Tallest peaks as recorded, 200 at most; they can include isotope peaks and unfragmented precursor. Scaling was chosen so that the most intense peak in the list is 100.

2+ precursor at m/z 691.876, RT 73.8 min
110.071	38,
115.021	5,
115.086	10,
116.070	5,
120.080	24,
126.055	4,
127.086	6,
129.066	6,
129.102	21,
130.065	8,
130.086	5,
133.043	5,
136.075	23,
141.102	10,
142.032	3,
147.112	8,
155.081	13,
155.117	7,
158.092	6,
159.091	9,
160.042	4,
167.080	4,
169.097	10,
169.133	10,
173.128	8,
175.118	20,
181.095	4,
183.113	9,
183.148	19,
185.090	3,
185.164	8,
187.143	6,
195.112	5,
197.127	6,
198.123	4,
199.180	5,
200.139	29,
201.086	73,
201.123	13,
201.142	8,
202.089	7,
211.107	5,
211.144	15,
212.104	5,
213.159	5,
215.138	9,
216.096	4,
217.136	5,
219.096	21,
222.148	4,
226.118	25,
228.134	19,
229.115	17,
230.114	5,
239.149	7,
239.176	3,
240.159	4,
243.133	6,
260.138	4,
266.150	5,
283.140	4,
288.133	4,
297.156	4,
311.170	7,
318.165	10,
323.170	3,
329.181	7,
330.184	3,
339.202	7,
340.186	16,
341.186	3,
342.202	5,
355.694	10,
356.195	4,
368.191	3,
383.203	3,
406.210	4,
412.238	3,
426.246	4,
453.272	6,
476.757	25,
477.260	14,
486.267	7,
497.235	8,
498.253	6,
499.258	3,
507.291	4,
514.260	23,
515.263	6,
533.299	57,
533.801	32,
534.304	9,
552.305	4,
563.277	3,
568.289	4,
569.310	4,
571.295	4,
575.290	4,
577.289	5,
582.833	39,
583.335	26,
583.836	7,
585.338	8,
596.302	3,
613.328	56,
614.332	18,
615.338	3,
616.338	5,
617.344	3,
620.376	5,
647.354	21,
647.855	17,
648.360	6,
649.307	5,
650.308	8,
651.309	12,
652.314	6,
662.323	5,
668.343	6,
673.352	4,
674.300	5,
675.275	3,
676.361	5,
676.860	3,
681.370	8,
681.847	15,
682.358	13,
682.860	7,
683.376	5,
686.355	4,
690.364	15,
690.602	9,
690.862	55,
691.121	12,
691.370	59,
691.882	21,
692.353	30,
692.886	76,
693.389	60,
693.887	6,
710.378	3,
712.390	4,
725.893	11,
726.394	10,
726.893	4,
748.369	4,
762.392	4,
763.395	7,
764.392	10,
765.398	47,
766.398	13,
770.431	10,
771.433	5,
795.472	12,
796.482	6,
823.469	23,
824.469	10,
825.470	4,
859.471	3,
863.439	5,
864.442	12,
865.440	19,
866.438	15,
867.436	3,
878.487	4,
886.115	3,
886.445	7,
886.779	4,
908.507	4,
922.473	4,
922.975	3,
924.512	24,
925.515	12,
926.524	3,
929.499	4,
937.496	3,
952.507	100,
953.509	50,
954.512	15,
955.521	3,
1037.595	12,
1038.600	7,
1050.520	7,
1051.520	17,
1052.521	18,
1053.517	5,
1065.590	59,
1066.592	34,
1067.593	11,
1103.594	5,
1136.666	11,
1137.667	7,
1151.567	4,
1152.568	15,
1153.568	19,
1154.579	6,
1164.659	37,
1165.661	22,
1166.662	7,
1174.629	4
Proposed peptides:
- VREEVPLELVEA - 99%
Modifications: none; Theoretical neutral mass: 1381.7453 Da; Backbone bonds with an ion: 8 of 11; Protein match: SWI/SNF complex subunit SMARCC1 (SMARCC1, Q92922); Neutral mass: 1381.737 Da; Residues whose order the peaks leave open: V1-E4
Peak annotations:
  952.507 b8
  201.086 y2-H2O
  1065.590 b9
  533.299 b9++
  613.328 b5
  953.509 b8 iso1
  582.833 b10++
  1164.659 b10
  1066.592 b9 iso1
  533.801 b9++ iso1
  583.335 b10++ iso1
  476.757 b8++
  924.512 a8
  514.260 b4
  823.469 b7
  1165.661 b10 iso1
  647.354 b11++
  691.882 parent++
  219.096 y2
  614.332 b5 iso1
  647.855 b11++ iso1
  340.186 internal PLE
  954.512 b8 iso2
  477.260 b8++ iso1
  1037.595 a9
  795.472 a7
  925.515 a8 iso1
  1136.666 a10
  1067.593 b9 iso2
  355.694 b6++
  770.431 y7
  318.165 y3
  824.469 b7 iso1
  534.304 b9++ iso2
  497.235 b4-NH3
  585.338 a5
  239.149 b2-NH3
  583.836 b10++ iso2
  1038.600 a9 iso1
  1166.662 b10 iso2
  1137.667 a10 iso1
  202.089 y2-H2O iso1
  486.267 a4
  515.263 b4 iso1
  796.482 a7 iso1
  648.360 b11++ iso2
  453.272 internal PLEL
  771.433 y7 iso1
  342.202 internal ELV
  356.195 b6++ iso1
  825.470 b7 iso2
  615.338 b5 iso2
  955.521 b8 iso3
  341.186 internal PLE iso1
  926.524 a8 iso2
  412.238 b7++
  596.302 b5-NH3
  368.191 b3-NH3
  710.378 b6

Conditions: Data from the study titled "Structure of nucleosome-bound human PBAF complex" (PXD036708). This sample is of Homo sapiens origin. The sample: strain: Expi293F; material: purified recombinant PBAF complex bound to acetylated nucleosome; treatment: DSS cross-linking with ADP-BeF3. Proteins were cut into peptides with trypsin. Spectra from Q Exactive, fragmentation method HCD.